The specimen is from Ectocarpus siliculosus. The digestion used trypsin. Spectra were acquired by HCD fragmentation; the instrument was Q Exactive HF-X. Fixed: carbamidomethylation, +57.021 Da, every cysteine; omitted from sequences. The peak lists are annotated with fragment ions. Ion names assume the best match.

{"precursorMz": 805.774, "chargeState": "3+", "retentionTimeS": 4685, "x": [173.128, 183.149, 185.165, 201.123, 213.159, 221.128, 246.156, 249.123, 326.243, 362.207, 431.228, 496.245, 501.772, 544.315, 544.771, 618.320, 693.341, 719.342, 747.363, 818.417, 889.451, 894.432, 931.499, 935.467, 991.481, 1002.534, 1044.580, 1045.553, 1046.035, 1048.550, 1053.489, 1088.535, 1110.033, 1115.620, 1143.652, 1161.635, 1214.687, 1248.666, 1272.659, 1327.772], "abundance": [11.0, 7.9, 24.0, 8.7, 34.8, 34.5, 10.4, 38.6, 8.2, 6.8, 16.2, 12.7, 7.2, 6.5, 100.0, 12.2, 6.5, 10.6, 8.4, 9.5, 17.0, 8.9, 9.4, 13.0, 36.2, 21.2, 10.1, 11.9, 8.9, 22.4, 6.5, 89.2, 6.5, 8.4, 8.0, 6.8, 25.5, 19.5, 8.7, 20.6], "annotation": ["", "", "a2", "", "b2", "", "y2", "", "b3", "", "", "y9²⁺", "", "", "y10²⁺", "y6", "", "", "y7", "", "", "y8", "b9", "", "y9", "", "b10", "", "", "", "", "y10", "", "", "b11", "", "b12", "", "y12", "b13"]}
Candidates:
#1 VILPEGAHNIVALPPFEGVSEAR	99%
Mods: none
Formula: C110H175N29O32
Bonds covered: 12 of 22
Protein match: Dolichyl-diphosphooligosaccharide--protein glycosyltransferase subunit 1 (RPN1, D7FKM8)
Protein positions: 365-387